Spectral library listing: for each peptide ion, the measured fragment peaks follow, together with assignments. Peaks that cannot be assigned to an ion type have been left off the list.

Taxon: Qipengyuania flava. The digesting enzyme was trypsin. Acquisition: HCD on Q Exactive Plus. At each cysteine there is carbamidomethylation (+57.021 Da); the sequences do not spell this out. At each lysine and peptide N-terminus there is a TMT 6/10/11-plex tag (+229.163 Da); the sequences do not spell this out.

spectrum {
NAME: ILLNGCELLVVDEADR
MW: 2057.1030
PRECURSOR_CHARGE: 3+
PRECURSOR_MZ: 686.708
mass/charge	int %	ion
102.055	35.0	immonium E
133.043	14.3	immonium C(cam)
158.092	8.1	y1-NH3
172.071	12.9	int. NG
175.119	65.8	y1
185.165	10.5	int. LV-CO
213.159	6.0	int. LV
230.170	16.0	whole tag
245.076	10.4	int. DE
273.119	8.8	y2-NH3
290.080	10.9	int. CE
343.253	13.5	b1
344.148	9.8	y6-NH3(2+)
361.182	19.4	y3
456.337	50.1	b2
490.224	55.0	y4
506.271	11.6	y9-H2O(2+)
569.422	46.4	b3
605.251	44.8	y5
683.462	27.4	b4
704.319	88.8	y6
722.473	6.4	b5-H2O
740.486	35.6	b5
803.388	90.1	y7
900.514	18.0	b6
916.471	52.8	y8
1001.561	10.1	a7
1012.526	6.8	b7-NH3
1029.556	100.0	b7
1142.645	25.2	b8
1158.597	6.3	y10
1255.718	6.3	b9
}
How sure: 0.99

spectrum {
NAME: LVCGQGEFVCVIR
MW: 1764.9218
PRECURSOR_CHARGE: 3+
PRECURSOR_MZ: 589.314
mass/charge	int %	ion
101.071	14.1	immonium Q
102.055	7.8	immonium E
120.081	100.0	immonium F
133.043	15.9	immonium C(cam)
175.118	27.1	y1
230.170	41.1	whole tag
315.258	12.2	a1
343.253	30.6	b1
387.269	7.4	y3
442.322	42.0	b2
547.301	34.5	y4
602.349	34.9	b3
646.367	27.9	y5
659.377	14.6	b4
787.431	10.0	b5
793.435	31.8	y6
844.449	10.4	b6
922.474	8.6	y7
973.496	10.2	b7
979.503	25.4	y8
}
How sure: 0.99

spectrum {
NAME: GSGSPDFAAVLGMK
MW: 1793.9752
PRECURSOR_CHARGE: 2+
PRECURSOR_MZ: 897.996
mass/charge	int %	ion
120.081	29.7	immonium F
230.170	100.0	whole tag
287.192	12.2	b1
374.224	10.1	b2
376.274	52.7	y1
431.247	13.6	b3
490.282	21.1	y2-NH3
507.315	18.0	y2
518.276	44.0	b4
564.336	48.8	y3
677.419	39.8	y4
730.355	60.5	b6
776.489	19.8	y5
847.531	21.9	y6
877.429	15.9	b7
888.988	17.7	precursor-H2O(2+)
918.571	15.0	y7
948.456	20.7	b8
1019.497	34.7	b9
1065.629	28.6	y8
1118.560	25.7	b10
1231.649	16.9	b11
1277.702	21.2	y10
1288.670	9.2	b12
1419.717	5.0	b13
}
How sure: 0.99

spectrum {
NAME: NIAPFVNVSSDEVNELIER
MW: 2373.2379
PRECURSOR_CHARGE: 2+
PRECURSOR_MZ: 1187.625
mass/charge	int %	ion
175.119	19.3	y1
217.133	3.0	int. PF-CO
230.170	20.5	whole tag
244.092	2.0	int. NE
245.128	5.2	int. PF
304.161	3.0	y2
316.217	8.0	a1
344.212	60.1	b1
357.176	1.9	int. NEL
417.244	2.9	y3
429.301	33.5	a2
457.296	71.6	b2
458.238	3.4	int. PFVN
500.338	8.9	a3
528.333	100.0	b3
530.330	12.7	y4
625.384	3.1	b4
659.373	1.9	y5
744.458	3.2	a5
756.388	2.2	y6-NH3
772.452	12.1	b5
843.527	3.6	a6
871.521	11.6	b6
985.563	7.3	b7
1001.522	18.9	y8
1084.632	6.4	b8
1116.549	2.2	y9
1171.663	2.7	b9
1178.614	4.4	precursor-H2O(2+)
1179.110	13.6	precursor-NH3(2+)
1203.582	3.4	y10
1290.613	12.8	y11
1373.733	4.0	b11
1389.683	5.8	y12
1486.699	2.6	y13-NH3
1502.756	2.7	b12
1503.727	12.8	y13
1602.795	6.8	y14
1749.869	2.7	y15
1829.901	3.3	y16-NH3
1846.914	37.7	y16
1917.960	12.4	y17
2031.048	2.9	y18
}
How sure: 0.99

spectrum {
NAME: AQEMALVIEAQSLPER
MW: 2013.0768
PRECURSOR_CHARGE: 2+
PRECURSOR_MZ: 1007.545
mass/charge	int %	ion
112.087	7.1	immonium R-NH3
175.118	66.3	y1
227.102	12.1	int. PE
230.169	100.0	whole tag
243.134	8.8	int. IE
273.211	31.1	a1
287.135	8.1	y2-NH3
301.206	64.2	b1
384.186	61.7	y3-NH3
401.215	43.1	y3
401.270	13.0	a2
429.264	54.7	b2
514.295	16.5	y4
530.312	26.1	a3
558.306	79.0	b3
601.330	14.2	y5
661.355	11.4	a4
689.347	56.3	b4
729.386	9.9	y6
732.390	6.8	a5
760.385	73.7	b5
800.423	56.4	y7
845.471	7.7	a6
873.468	75.5	b6
929.466	27.5	y8
972.536	76.2	b7
998.539	18.6	precursor-H2O(2+)
999.034	36.6	precursor-NH3(2+)
1042.550	39.8	y9
1085.620	27.1	b8
1141.620	35.4	y10
1214.664	25.7	b9
1254.706	33.2	y11
1285.694	11.6	b10
1325.743	34.5	y12
1413.754	8.9	b11
1456.779	31.4	y13
1500.787	7.6	b12
1585.828	22.7	y14
1595.862	8.4	b13-H2O
1596.861	10.0	b13-H2O iso1
1713.888	17.9	y15
}
How sure: 0.99